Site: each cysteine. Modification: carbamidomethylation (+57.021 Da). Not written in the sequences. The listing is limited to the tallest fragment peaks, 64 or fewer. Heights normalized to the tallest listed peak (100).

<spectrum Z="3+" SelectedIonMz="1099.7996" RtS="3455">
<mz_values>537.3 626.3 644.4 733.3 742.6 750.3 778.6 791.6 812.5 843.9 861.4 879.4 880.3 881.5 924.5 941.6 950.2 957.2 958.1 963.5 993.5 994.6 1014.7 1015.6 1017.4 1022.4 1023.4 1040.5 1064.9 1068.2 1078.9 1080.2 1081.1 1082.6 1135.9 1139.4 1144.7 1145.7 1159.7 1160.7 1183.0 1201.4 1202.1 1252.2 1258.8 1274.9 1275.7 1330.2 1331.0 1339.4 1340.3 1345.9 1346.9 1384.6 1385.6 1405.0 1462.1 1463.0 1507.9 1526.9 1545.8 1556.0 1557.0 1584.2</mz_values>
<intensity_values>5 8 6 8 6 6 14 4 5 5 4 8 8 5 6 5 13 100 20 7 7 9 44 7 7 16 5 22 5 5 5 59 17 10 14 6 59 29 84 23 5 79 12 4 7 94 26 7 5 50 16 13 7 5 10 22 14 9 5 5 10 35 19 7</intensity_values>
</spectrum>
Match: MDENMEFLEMDPEMAQRYLNEGFSGGEK
Probability correct: 0.90
Not ruled out: none in contention
PTMs: none
Order not shown by the fragments: M1-E3, P12-E13, A15-L19, N20-K28
Fragment ions: 750.3 b(6); 778.6 y(14) 2+; 843.9 y(15) 2+; 879.4 b(7)-H2O; 880.3 b(7)-NH3; 881.5 b(7)-NH3 isotope; 924.5 y(9); 957.2 y(17) 2+; 993.5 b(8)-NH3; 1014.7 y(18) 2+; 1040.5 b(17)-H2O 2+; 1080.2 y(19) 2+; 1139.4 b(9); 1144.7 y(20) 2+; 1201.4 y(21) 2+; 1274.9 y(22) 2+; 1330.2 y(23)-H2O 2+; 1339.4 y(23) 2+; 1385.6 b(11); 1405.0 y(24) 2+; 1462.1 y(25) 2+; 1556.0 y(14); 1557.0 y(14) isotope

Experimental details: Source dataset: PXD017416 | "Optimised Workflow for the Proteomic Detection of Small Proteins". The sample material stems from Bacillus subtilis subsp. subtilis str. 168. The sample: strain: 168 trp+; material: cells (intracellular proteins); extract: Lys-C digest; method: LTQ Orbitrap Elite, CID. The experiment used CID for fragmentation. Fragments were measured at unit resolution, so match them within 0.5 m/z.